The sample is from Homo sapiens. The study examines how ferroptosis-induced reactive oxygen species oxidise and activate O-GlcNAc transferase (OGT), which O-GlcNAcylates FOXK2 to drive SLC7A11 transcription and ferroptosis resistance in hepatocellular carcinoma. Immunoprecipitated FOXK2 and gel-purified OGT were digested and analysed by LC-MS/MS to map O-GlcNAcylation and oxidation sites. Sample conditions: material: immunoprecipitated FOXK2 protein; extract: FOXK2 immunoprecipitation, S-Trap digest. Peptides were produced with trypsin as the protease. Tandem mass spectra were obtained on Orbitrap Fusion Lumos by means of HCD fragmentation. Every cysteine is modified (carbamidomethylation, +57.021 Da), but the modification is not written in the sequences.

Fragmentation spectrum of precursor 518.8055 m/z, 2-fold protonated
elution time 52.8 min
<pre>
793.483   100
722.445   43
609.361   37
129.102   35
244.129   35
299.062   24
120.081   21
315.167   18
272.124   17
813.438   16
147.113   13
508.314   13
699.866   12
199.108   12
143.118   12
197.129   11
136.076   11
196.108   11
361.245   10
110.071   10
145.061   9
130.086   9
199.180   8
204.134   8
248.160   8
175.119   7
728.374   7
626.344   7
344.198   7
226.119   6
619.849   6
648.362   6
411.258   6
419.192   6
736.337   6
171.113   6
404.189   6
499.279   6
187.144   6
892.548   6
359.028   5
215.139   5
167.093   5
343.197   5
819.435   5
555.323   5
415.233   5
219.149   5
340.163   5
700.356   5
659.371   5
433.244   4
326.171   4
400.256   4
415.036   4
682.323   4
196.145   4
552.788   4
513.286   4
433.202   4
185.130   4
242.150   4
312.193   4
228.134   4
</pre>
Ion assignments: 147.11 is y1 +K, 248.16 is y2 +T, 361.25 is y3 +L, 508.31 is y4 +F, 609.36 is y5 +T, 722.45 is y6 +I, 793.48 is y7 +A, 892.55 is y8 +V, 145.06 is b2 +SG, 244.13 is b3 +V, 315.17 is b4 +A, 129.10 is y1-H2O, 130.09 is y1-NH3, 226.12 is b3-H2O, 143.12 is VA-CO internal, 171.11 is VA internal, 185.13 is AI internal, 187.14 is IT-CO internal, 197.13 is IT-H2O internal, 215.14 is IT internal, 228.13 is GVA internal, 433.24 is AITF internal, 120.08 is immonium F
First choice: SGVAITFLTK
Posterior probability: 0.99
Elemental formula: C48H81N11O14; Theoretical neutral mass: 1035.5964 Da; Bond coverage: 8 of 9; Organism: Homo sapiens; Order taken from the database: S1-G2